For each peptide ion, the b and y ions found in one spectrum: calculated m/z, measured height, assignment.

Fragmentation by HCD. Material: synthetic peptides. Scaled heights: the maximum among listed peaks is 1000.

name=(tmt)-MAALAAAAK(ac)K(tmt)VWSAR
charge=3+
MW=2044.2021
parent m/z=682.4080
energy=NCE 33
ProductMz | Abund | annotation
175.119 | 1000 | y1
246.156 | 160 | y2
333.188 | 240 | y3
361.211 | 750 | b1
432.248 | 640 | b2
503.285 | 420 | b3
519.267 | 450 | y4
573.353 | 220 | y7 2+
608.872 | 250 | y8 2+
616.369 | 420 | b4
618.336 | 280 | y5
644.390 | 310 | y9 2+
679.909 | 290 | y10 2+
687.406 | 660 | b5
714.444 | 740 | b10 2+
715.427 | 790 | y11 2+
758.443 | 560 | b6
763.978 | 740 | b11 2+
771.970 | 320 | y12 2+
807.488 | 550 | y13 2+
843.007 | 740 | y14 2+
857.018 | 290 | b12 2+
900.517 | 400 | b8
936.052 | 370 | b14 2+
975.594 | 210 | y6

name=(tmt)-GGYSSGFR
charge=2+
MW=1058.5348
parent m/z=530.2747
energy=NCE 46
ProductMz | Abund | annotation
175.119 | 1000 | y1
287.192 | 80 | b1
322.187 | 30 | y2
344.213 | 310 | b2
379.209 | 60 | y3
466.241 | 80 | y4
507.276 | 320 | b3
553.273 | 40 | y5
594.308 | 270 | b4
681.341 | 230 | b5
716.336 | 30 | y6
738.362 | 260 | b6
773.358 | 80 | y7

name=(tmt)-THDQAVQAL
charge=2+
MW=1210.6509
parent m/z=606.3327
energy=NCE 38
ProductMz | Abund | annotation
132.102 | 90 | y1
203.139 | 30 | y2
331.198 | 10 | y3
331.218 | 10 | b1
356.185 | 880 | b4 2+
391.703 | 1000 | b5 2+
441.238 | 130 | b6 2+
468.277 | 50 | b2
505.267 | 80 | b7 2+
540.785 | 20 | b8 2+
583.304 | 190 | b3
711.362 | 120 | b4
782.399 | 230 | b5
881.468 | 150 | b6
1009.526 | 20 | b7

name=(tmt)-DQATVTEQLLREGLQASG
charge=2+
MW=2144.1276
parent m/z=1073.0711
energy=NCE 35
ProductMz | Abund | annotation
345.197 | 1000 | b1
473.256 | 615 | b2
544.293 | 461 | b3
645.341 | 539 | b4
742.917 | 154 | b11 2+
744.409 | 461 | b5
807.438 | 154 | b12 2+
817.416 | 154 | y8
835.949 | 154 | b13 2+
845.457 | 154 | b6
892.491 | 154 | b14 2+
930.500 | 154 | y9
956.521 | 615 | b15 2+
974.499 | 231 | b7
992.039 | 308 | b16 2+
1035.555 | 231 | b17 2+
1043.584 | 77 | y10
1102.558 | 308 | b8
1171.643 | 308 | y11
1215.642 | 154 | b9
1300.686 | 154 | y12
1328.726 | 77 | b10
1401.733 | 385 | y13
1500.802 | 154 | y14
1601.849 | 308 | y15
1672.886 | 231 | y16
1800.945 | 154 | y17

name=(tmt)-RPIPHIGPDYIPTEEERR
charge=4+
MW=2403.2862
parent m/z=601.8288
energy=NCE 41
ProductMz | Abund | annotation
166.114 | 170 | y2 2+
175.119 | 700 | y1
193.639 | 30 | b1 2+
230.635 | 70 | y3 2+
242.166 | 10 | b2 2+
295.156 | 50 | y4 2+
298.708 | 70 | b3 2+
331.220 | 100 | y2
334.213 | 20 | b7 3+
347.234 | 180 | b4 2+
359.678 | 20 | y5 2+
386.271 | 140 | b1
404.907 | 200 | b9 3+
410.201 | 30 | y6 2+
415.764 | 1000 | b5 2+
458.728 | 350 | y7 2+
460.263 | 40 | y3
472.306 | 230 | b6 2+
483.324 | 40 | b2
500.816 | 240 | b7 2+
515.270 | 50 | y8 2+
549.343 | 20 | b8 2+
589.305 | 50 | y4
596.408 | 110 | b3
596.801 | 160 | y9 2+
606.856 | 980 | b9 2+
654.315 | 30 | y10 2+
688.388 | 120 | b10 2+
693.461 | 50 | b4
702.841 | 50 | y11 2+
718.348 | 30 | y5
731.352 | 120 | y12 2+
744.930 | 20 | b11 2+
787.894 | 40 | y13 2+
819.396 | 40 | y6
830.520 | 120 | b5
856.424 | 100 | y14 2+
916.448 | 160 | y7
1000.625 | 10 | b7

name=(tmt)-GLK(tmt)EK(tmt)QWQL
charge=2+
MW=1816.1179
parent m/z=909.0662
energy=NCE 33
ProductMz | Abund | annotation
287.192 | 40 | b1
400.276 | 60 | b2
622.421 | 180 | b5 2+
686.450 | 530 | b6 2+
709.432 | 50 | y7 2+
757.534 | 90 | b3
765.974 | 210 | y8 2+
779.490 | 610 | b7 2+
843.519 | 1000 | b8 2+
886.576 | 250 | b4
931.556 | 130 | y5
1060.599 | 70 | y6
1243.834 | 40 | b5
1417.857 | 50 | y7

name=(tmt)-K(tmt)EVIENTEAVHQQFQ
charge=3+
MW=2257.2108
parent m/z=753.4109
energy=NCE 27
ProductMz | Abund | annotation
147.076 | 216 | y1
294.145 | 98 | y2
294.218 | 20 | b1 2+
358.739 | 157 | b2 2+
408.273 | 196 | b3 2+
422.203 | 78 | y3
464.815 | 157 | b4 2+
529.337 | 196 | b5 2+
550.262 | 98 | y4
586.358 | 118 | b6 2+
636.882 | 118 | b7 2+
687.321 | 216 | y5
701.403 | 353 | b8 2+
736.922 | 1000 | b9 2+
786.456 | 981 | b10 2+
854.985 | 471 | b11 2+
857.426 | 39 | y7
919.015 | 235 | b12 2+
983.044 | 59 | b13 2+
1056.578 | 78 | b14 2+

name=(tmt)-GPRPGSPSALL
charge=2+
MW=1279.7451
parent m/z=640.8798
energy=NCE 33
ProductMz | Abund | annotation
132.102 | 30 | y1
245.186 | 110 | y2
287.192 | 50 | b1
347.714 | 10 | b5 2+
391.230 | 60 | b6 2+
439.756 | 10 | b7 2+
483.272 | 110 | b8 2+
500.308 | 50 | y5
518.790 | 620 | b9 2+
540.346 | 70 | b3
575.333 | 1000 | b10 2+
741.414 | 30 | y8
781.452 | 40 | b6
965.537 | 30 | b8
994.568 | 30 | y10
1036.574 | 120 | b9
1149.658 | 30 | b10

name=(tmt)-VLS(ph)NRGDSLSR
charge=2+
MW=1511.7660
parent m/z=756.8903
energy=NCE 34
ProductMz | Abund | annotation
175.119 | 460 | y1
262.151 | 70 | y2
329.239 | 360 | b1
375.235 | 40 | y3
442.323 | 210 | b2
452.733 | 60 | y8 2+
462.267 | 1000 | y4
634.315 | 170 | y6
904.460 | 50 | y8
1051.514 | 40 | b7

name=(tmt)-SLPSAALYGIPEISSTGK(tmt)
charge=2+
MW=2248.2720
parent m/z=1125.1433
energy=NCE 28
ProductMz | Abund | annotation
317.202 | 100 | b1
430.286 | 500 | b2
685.408 | 100 | b5
708.409 | 100 | y5
756.445 | 200 | b6
869.529 | 200 | b7
1032.593 | 200 | b8
1047.588 | 1000 | y8
1089.614 | 200 | b9
1202.698 | 600 | b10
1217.694 | 200 | y10
1380.757 | 200 | y11

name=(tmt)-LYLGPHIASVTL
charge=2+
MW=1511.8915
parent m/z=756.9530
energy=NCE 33
ProductMz | Abund | annotation
233.150 | 40 | y2
343.254 | 30 | b1
455.771 | 1000 | b6 2+
506.318 | 30 | b2
512.313 | 400 | b7 2+
547.832 | 540 | b8 2+
591.348 | 370 | b9 2+
619.402 | 40 | b3
640.882 | 50 | b10 2+
676.423 | 140 | b4
691.406 | 70 | b11 2+
773.476 | 30 | b5
910.535 | 80 | b6
1023.619 | 20 | b7

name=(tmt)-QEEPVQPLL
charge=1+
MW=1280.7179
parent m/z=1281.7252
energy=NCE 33
ProductMz | Abund | annotation
245.186 | 40 | y2
342.239 | 100 | y3
358.229 | 200 | b1
470.297 | 30 | y4
487.271 | 340 | b2
616.314 | 1000 | b3
666.419 | 70 | y6
713.367 | 230 | b4
812.435 | 540 | b5
940.494 | 890 | b6
1037.547 | 40 | b7
1150.631 | 100 | b8

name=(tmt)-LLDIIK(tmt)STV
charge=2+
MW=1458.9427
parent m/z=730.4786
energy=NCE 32
ProductMz | Abund | annotation
343.254 | 640 | b1
456.338 | 310 | b2
571.365 | 1000 | b3
577.899 | 490 | b6 2+
621.415 | 340 | b7 2+
663.424 | 360 | y4
671.939 | 450 | b8 2+
684.449 | 260 | b4
776.508 | 250 | y5
797.533 | 220 | b5
889.592 | 480 | y6
1004.619 | 230 | y7
1117.703 | 280 | y8